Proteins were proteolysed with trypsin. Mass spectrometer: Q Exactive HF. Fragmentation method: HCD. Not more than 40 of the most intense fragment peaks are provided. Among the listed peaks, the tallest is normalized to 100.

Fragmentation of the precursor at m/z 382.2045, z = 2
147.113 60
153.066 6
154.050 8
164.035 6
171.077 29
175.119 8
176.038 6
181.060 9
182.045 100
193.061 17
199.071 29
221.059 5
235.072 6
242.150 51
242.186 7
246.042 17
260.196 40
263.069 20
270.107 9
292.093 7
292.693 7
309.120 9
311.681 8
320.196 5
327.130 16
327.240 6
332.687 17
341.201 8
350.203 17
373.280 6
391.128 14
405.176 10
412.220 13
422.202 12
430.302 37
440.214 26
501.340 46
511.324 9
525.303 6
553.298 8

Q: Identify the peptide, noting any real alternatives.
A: DM(ox)AGLLK
Assignment confidence: probable, 90%
Other candidates: -

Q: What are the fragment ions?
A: 147.113 (y_1), 260.196 (y_2), 373.280 (y_3), 430.302 (y_4), 501.340 (y_5), 263.069 (b_2), 391.128 (b_4), 242.186 (y_2-H2O), 199.071 (b_2-CH4SO), 270.107 (b_3-CH4SO), 327.130 (b_4-CH4SO), 440.214 (b_5-CH4SO), 553.298 (b_6-CH4SO), 235.072 (a_2), 350.203 (parent-CH4SO++), 242.150 (internal AGL)

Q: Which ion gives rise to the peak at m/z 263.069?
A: The signal at m/z 263.069 is annotated b_2: the first 2 residues (DM), charge 1+.

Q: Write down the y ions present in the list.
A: y1, y2, y3, y4 and y5.

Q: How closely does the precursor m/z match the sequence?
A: The theoretical m/z is 382.2046, which gives an error of -0.2 ppm.

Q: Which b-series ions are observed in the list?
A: b2 and b4.